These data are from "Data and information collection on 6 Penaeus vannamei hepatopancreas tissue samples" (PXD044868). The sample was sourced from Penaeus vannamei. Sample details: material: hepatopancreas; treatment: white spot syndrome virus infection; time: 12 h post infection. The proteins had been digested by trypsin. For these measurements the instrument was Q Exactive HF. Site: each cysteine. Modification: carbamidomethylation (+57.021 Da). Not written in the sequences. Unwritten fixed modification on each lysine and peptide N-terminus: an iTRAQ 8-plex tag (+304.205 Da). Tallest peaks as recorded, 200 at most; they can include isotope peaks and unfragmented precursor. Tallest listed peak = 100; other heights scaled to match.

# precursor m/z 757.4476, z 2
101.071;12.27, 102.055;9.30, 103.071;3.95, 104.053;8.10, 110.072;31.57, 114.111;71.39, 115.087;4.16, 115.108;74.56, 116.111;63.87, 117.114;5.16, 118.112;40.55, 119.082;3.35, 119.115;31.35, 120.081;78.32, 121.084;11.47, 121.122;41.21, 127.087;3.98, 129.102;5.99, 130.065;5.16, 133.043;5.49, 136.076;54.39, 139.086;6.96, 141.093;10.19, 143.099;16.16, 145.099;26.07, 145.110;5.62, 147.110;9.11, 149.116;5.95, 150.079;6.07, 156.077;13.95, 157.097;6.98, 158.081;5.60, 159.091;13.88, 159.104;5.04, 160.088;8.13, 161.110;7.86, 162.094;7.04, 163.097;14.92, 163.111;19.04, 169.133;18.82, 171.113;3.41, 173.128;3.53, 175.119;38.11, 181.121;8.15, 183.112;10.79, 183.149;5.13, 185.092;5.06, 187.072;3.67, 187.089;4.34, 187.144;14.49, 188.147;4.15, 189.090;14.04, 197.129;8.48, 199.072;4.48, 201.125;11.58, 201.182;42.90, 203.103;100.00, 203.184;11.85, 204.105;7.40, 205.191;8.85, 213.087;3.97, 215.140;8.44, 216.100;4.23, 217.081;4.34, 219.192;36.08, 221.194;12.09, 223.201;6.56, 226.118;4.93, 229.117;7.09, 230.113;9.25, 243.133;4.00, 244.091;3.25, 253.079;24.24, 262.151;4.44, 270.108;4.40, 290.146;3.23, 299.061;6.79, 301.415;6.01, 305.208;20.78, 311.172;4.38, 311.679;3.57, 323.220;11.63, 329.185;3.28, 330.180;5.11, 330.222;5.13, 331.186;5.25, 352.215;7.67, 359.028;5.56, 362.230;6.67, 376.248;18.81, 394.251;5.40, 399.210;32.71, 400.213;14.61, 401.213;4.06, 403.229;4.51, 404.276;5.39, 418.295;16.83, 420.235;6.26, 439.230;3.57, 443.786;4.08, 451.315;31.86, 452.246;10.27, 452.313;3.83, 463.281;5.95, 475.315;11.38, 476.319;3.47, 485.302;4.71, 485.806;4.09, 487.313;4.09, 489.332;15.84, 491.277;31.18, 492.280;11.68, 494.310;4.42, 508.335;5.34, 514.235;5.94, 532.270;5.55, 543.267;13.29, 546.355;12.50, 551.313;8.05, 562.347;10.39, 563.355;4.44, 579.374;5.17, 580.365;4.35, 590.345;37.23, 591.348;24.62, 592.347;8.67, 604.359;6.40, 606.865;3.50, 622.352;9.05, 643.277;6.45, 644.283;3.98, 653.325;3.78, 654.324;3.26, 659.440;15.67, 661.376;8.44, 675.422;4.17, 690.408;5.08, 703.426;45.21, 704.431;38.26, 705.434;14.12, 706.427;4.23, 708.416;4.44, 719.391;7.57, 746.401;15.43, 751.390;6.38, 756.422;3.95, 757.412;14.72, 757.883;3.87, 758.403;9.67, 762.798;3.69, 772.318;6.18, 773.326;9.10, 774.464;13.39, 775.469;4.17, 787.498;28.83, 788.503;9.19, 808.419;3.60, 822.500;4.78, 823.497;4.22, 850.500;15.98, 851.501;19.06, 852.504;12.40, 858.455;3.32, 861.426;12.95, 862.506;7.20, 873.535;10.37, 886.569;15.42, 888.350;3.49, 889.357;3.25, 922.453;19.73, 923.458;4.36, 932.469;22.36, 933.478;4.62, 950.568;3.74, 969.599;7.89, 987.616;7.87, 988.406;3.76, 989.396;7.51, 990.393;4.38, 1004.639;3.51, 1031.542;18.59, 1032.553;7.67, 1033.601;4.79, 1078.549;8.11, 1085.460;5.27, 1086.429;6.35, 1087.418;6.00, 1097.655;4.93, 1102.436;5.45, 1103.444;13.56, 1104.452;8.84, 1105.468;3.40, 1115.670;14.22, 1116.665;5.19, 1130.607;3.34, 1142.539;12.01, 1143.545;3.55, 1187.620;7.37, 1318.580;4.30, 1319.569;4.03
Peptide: LAGLQVTQPVPS
ID confidence: 99%
Not ruled out: none
Molecular formula: C61[13C]7H116N17[15N]O20 | Error: -0.8 ppm | Intensity explained: 25% | Source protein: Small ribosomal subunit protein eS17 (C7M84_013113, A0A423SX22) | Protein positions: 114-125 | Organism: Penaeus vannamei | Precursor neutral mass: 1512.881 Da | Peptide ends: one end was not made by the enzyme | Order taken from the database: P9-V10, P11-S12
Fragment matches: 101.071 [imm(Q)], 114.111 [reporter], 115.108 [reporter], 116.111 [reporter], 117.114 [reporter], 118.112 [reporter], 119.115 [reporter], 121.122 [reporter], 185.092 [y2-H2O], 203.103 [y2], 204.105 [y2 iso1], 418.295 [b1], 489.332 [b2], 546.355 [b3], 659.440 [b4], 787.498 [b5], 788.503 [b5 iso1], 886.569 [b6], 969.599 [b7-H2O], 987.616 [b7], 1097.655 [b8-H2O], 1115.670 [b8], 1116.665 [b8 iso1]